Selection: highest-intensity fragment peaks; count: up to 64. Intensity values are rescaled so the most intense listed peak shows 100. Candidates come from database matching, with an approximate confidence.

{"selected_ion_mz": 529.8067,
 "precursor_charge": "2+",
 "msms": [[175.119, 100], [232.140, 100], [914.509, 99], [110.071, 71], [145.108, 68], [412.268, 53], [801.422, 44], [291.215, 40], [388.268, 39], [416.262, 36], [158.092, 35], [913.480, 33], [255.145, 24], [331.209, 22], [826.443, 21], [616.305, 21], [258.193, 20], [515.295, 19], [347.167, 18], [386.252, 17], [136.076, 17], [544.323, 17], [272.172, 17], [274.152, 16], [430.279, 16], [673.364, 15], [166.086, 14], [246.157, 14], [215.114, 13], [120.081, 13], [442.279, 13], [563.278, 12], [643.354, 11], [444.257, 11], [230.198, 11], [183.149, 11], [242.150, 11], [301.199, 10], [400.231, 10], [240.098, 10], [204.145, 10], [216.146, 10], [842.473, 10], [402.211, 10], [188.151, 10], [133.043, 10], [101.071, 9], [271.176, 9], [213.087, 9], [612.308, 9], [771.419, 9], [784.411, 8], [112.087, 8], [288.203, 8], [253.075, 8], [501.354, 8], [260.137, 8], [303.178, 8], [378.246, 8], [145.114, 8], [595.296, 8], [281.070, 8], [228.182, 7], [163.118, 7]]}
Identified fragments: 175.119 y1 +R, 288.203 y2 +L, 416.262 y3 +Q, 544.323 y4 +Q, 673.364 y5 +E, 801.422 y6 +Q, 258.193 b1 +[+144.1021]-L, 386.252 b2 +Q, 515.295 b3 +E, 643.354 b4 +Q, 771.419 b5 +Q, 158.092 y1-NH3, 271.176 y2-NH3, 230.198 a1, 101.071 Imm-Q, 112.087 Imm-R-NH3, 145.108 tag ion
Peptide candidates: {"[+144.1021]-LQEQQLR": "firm"}
Molecular formula: C42[13C]3H79N14[15N]O14; Precursor mass error: -1.3 ppm; Bonds covered: 6 of 6; Measured neutral mass: 1057.599 Da; Stretches of unproven order: none

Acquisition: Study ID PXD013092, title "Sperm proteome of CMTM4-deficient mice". In terms of species, the sample is from Mus musculus. The enzyme used for digestion was trypsin. For these measurements the instrument was Q Exactive.